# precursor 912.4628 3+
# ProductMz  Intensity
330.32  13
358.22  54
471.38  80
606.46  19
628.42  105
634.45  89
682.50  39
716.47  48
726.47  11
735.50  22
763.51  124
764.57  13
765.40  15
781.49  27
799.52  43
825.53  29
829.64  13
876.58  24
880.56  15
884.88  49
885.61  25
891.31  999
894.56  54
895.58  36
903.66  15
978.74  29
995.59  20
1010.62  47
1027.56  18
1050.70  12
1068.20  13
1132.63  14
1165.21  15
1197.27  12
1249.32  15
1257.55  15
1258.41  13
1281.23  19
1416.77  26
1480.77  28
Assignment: [TMT6plex]-LEEDINSSM[Oxidation]TN[Deamidated]STAASRPPVTLR
Confidence: low
Close rivals: [TMT6plex]-LEEDIN[Deamidated]SSM[Oxidation]TNSTAASRPPVTLR, very low
Measured neutral mass: 2734.367 Da
Interpreted peaks (first sequence): 682.50 (y6) | 628.42 (y12^2) | 1010.62 (y19^2) | 716.47 (b4) | 1480.77 (b11) | 471.38 (y4-NH3) | 978.74 (y9-H2O)

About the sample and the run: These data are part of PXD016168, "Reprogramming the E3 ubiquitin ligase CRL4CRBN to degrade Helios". The specimen is from Homo sapiens. Conditions of this sample: run type: fraction series; strain: Jurkat; material: cells; health: T-cell acute lymphoblastic leukemia cell line; time: 4 hours; tmt channels: vehicle (DMSO) x3, ALV1 1 µM, ALV2 1 µM; fraction: 17. Proteolysis: trypsin. Spectra from Orbitrap Fusion Lumos, fragmentation method CID. Fragment m/z values are accurate only to about 0.5.